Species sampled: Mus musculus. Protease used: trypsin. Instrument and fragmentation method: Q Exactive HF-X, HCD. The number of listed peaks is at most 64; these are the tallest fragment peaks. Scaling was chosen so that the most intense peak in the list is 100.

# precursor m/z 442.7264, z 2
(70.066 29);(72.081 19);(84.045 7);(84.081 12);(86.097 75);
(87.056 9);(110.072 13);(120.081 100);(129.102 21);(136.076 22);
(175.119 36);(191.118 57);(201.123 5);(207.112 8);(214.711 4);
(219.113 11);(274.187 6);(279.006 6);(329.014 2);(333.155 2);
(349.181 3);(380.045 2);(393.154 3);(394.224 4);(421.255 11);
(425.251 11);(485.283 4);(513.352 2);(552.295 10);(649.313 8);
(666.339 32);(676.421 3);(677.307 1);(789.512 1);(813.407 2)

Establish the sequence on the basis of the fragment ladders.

The precursor ion at m/z 442.7264 carries charge 2+, so its neutral mass is 883.438 Da.

y series read C-terminus first; origin at water plus a proton (19.018):
y1 175.119: +156.101 = R
y2 274.187: +99.068 = V
y3 421.255: +147.068 = F
y4 552.295: +131.040 = M
y5 666.339: +114.044 = N
y6 813.407: +147.068 = F
MH+ minus the last y ion: 71.04 = A

b ladder, starting at 1.007 for a proton, read from the N-terminus:
b2 219.113: +218.106 = perhaps A + F (order unknown)
b3 333.155: +114.042 = N

AFNMFVR is the matched peptide, and its calculated mass is 883.437 Da.

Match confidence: 99%
What each peak is: 72.081 is V immonium, 87.056 is N immonium, 120.081 is F immonium, 175.119 is y1, 191.118 is a2, 219.113 is b2, 274.187 is y2, 333.155 is b3, 421.255 is y3, 552.295 is y4, 649.313 is y5-NH3, 666.339 is y5, 813.407 is y6